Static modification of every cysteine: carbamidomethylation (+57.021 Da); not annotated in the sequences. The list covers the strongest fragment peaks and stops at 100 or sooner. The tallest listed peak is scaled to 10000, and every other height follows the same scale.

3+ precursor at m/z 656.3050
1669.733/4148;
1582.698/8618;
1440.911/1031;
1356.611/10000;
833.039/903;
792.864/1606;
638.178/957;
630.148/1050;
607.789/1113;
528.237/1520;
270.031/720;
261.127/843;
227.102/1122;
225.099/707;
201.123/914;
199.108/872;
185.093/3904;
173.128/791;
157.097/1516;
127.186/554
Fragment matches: y13 (1356.61), y15 +PE (1582.70), y16 +S (1669.73), b2 +LS (201.12), a2 (173.13), int SP-CO (157.10), int SP (185.09), int PE-CO (199.11), int SH (225.10), int PE (227.10)
Top hit: LSPSPEPSHDNTSSSPAEK
Certainty: toss-up, 60%

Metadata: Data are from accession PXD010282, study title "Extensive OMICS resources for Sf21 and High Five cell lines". Species listed for the study: Spodoptera frugiperda and Trichoplusia ni. The sample: strain: High Five; material: cells; extract: tryptic peptides, high pH reversed-phase prefractionated; method: MaxQuant Andromeda peak list, HCD FTMS. Digest: trypsin. Processing: isotope clusters collapsed and converted to charge 1; other peaks left as measured.